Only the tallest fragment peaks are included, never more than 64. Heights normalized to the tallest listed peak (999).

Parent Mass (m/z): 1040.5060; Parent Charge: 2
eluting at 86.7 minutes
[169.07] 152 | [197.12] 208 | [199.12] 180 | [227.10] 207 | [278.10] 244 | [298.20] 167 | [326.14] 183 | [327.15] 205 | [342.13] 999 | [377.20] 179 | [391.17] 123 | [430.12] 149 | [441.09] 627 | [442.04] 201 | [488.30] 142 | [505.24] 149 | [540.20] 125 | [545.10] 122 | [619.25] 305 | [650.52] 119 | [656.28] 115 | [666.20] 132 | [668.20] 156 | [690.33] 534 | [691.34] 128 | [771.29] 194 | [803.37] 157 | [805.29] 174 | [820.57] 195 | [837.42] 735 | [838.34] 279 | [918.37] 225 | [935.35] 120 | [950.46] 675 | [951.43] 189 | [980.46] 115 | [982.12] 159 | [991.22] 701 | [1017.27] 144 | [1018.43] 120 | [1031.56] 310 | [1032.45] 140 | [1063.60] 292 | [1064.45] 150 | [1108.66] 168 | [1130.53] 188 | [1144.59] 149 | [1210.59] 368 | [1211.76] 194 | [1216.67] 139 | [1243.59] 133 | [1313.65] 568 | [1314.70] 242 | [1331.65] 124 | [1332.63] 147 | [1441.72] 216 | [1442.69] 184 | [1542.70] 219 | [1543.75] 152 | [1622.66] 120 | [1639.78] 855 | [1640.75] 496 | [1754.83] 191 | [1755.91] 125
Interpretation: VPEDPTQCFLLFANQTEK
ID confidence: 0.99
Not ruled out: nothing close
Monoisotopic mass: 2078.9983 Da
Precursor mass error: -0.4 ppm
Matched intensity: 69%
Protein match: NADH-cytochrome b5 reductase 1 (CYB5R1, Q9UHQ9)
Position in protein: 201-218
Taxon: Homo sapiens
Measured neutral mass: 2078.997 Da
Stretches of unproven order: T16-K18
Assigned peaks:
169.07 → a(2)+
197.12 → b(2)+
298.20 → a(3)+
326.14 → b(3)+
377.20 → y(3)+
441.09 → b(4)+
442.04 → b(4)+ 13C
488.30 → y(4)-NH3+
505.24 → y(4)+
619.25 → y(5)+
690.33 → y(6)+
691.34 → y(6)+ 13C
820.57 → y(14)++
837.42 → y(7)+
838.34 → y(7)+ 13C
950.46 → y(8)+
951.43 → y(8)+ 13C
982.12 → y(17)-H2O++
991.22 → y(17)++
1017.27 → b(9)+
1031.56 → parent-H2O++
1063.60 → y(9)+
1064.45 → y(9)+ 13C
1130.53 → b(10)+
1210.59 → y(10)+
1211.76 → y(10)+ 13C
1243.59 → b(11)+
1313.65 → y(11)+
1314.70 → y(11)+ 13C
1441.72 → y(12)+
1442.69 → y(12)+ 13C
1542.70 → y(13)+
1543.75 → y(13)+ 13C
1639.78 → y(14)+
1640.75 → y(14)+ 13C
1754.83 → y(15)+
1755.91 → y(15)+ 13C

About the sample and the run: Biological source: Homo sapiens. The sample: material: skeletal muscle biopsy; clinical group: healthy (no neuromuscular disorder); extract: whole tissue protein lysate, tryptic digest. The protease here was trypsin. The instrument was Orbitrap Fusion Lumos, and the fragmentation method was HCD. Fragments were measured at unit resolution, so match them within 0.5 m/z.